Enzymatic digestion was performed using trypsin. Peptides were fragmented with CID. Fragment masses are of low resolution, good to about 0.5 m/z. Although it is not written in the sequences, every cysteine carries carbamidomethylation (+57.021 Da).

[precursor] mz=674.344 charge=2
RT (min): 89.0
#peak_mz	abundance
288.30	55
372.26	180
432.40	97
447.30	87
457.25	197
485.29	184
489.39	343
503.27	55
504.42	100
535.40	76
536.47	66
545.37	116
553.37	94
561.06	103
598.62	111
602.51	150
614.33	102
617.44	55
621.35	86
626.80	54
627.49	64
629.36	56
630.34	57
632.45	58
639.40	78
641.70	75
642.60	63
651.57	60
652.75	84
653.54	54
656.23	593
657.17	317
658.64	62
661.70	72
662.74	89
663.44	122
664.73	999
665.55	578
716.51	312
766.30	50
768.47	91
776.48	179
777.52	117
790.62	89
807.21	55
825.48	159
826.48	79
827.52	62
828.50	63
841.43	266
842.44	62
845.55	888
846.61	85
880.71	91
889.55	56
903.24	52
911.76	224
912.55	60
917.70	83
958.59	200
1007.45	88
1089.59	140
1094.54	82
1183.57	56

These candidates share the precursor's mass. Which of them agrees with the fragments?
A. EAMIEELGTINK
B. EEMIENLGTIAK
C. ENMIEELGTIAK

Final answer: B, EEMIENLGTIAK. The b and y ion matches total 1 for A, 10 for B and 4 for C.

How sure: firm
Explained peaks:
m/z 372.26: b3-H2O
m/z 432.40: y4
m/z 485.29: b4-H2O
m/z 489.39: y5
m/z 503.27: b4
m/z 545.37: y10++
m/z 602.51: y6
m/z 614.33: b5-H2O
m/z 632.45: b5
m/z 716.51: y7
m/z 828.50: y8-NH3
m/z 841.43: b7-H2O
m/z 845.55: y8
m/z 846.61: y8 isotope
m/z 958.59: y9
m/z 1089.59: y10
m/z 1183.57: b11-H2O